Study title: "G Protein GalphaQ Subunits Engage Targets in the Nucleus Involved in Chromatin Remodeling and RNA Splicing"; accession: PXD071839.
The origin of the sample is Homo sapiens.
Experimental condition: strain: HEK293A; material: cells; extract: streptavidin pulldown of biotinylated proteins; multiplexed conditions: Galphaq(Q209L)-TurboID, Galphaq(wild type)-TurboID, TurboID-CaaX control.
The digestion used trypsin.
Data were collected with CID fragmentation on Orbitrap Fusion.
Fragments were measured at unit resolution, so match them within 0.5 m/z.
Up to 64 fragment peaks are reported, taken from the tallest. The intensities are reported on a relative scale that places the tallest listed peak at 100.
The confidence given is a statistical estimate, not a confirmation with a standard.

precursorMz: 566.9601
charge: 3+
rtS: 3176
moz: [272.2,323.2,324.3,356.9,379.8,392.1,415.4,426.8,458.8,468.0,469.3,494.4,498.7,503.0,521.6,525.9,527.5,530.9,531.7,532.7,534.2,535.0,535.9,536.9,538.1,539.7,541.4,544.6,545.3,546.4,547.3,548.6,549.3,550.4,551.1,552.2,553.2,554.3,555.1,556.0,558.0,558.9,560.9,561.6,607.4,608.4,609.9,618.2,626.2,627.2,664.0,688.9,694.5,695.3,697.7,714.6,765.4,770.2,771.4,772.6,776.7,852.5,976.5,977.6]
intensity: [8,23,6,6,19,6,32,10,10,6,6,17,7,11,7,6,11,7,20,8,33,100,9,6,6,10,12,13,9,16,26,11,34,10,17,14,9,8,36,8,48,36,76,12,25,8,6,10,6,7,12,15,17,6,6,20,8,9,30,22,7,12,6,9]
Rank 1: [+304.2071]-SPEASASASPHTPR
How sure: 99%
Molecular formula: C65[13C]7H116N20[15N]2O25
Monoisotopic mass: 1697.8658 Da
Matched intensity: 23%
Bond coverage: 7 of 13
Protein: Protein Shroom3 (SHROOM3, Q8TF72)
Protein's organism: Homo sapiens
Observed mass: 1697.858 Da
Order taken from the database: S1-E3, A4-A6, P10-H11, P13-R14
Peak assignments:
* 272.2 = y2 +PR
* 607.4 = y5 +PHT
* 694.5 = y6 +S
* 765.4 = y7 +A
* 852.5 = y8 +S
* 426.8 = y8(2+)
* 541.4 = y11(2+) +ASA
* 468.0 = b7(2+)
* 664.0 = b11(2+)
* 714.6 = b12(2+) +T
* 494.4 = b8-H2O(2+)
* 560.9 = prec-H2O(3+)
* 608.4 = y5+i
* 695.3 = y6+i